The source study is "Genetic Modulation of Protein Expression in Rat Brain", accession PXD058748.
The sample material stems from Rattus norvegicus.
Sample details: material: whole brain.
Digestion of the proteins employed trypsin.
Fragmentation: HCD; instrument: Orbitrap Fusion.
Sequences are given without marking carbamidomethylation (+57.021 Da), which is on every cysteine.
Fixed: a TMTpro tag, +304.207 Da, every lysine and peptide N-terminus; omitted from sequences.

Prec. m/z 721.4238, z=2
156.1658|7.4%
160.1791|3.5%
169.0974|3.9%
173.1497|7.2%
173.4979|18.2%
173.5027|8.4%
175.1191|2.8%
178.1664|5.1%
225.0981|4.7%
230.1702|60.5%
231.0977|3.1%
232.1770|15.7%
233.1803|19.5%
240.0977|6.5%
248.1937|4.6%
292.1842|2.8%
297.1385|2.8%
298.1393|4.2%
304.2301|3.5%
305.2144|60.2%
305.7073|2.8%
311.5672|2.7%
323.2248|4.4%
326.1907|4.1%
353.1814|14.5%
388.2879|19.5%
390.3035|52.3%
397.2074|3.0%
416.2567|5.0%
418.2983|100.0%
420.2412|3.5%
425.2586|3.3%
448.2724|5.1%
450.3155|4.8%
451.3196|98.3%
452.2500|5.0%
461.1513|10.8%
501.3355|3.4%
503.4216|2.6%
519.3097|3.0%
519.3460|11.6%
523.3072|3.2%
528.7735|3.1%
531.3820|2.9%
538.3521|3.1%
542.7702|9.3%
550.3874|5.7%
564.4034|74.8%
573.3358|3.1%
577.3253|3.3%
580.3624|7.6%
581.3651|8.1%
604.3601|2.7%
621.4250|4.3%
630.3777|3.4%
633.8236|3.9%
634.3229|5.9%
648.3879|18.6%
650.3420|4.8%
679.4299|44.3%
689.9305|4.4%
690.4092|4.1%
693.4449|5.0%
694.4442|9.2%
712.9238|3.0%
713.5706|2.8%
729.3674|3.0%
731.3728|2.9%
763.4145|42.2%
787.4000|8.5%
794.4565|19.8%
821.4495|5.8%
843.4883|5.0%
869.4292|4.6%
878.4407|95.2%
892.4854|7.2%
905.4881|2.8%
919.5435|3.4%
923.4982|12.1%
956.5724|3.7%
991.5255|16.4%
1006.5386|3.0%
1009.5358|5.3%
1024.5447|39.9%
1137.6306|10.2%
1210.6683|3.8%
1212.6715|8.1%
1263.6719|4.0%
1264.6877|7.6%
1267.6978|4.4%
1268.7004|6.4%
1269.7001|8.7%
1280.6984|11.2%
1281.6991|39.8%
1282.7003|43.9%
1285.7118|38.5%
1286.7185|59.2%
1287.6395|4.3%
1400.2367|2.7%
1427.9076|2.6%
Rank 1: ITEDDIK
Estimated confidence: 0.50
Lower-ranked matches: LTEDDIK - 0.50
Mass alone cannot separate the I and L versions.
Explained peaks (best match): 231.0977: int TE, 305.2144: intact tag, 390.3035: a1, 418.2983: b1, 451.3196: y1, 461.1513: int TEDD, 501.3355: b2-18, 519.3460: b2, 564.4034: y2, 630.3777: b3-18, 648.3879: b3, 679.4299: y3, 763.4145: b4, 794.4565: y4, 878.4407: b5, 905.4881: y5-18, 923.4982: y5, 991.5255: b6, 1006.5386: y6-18, 1024.5447: y6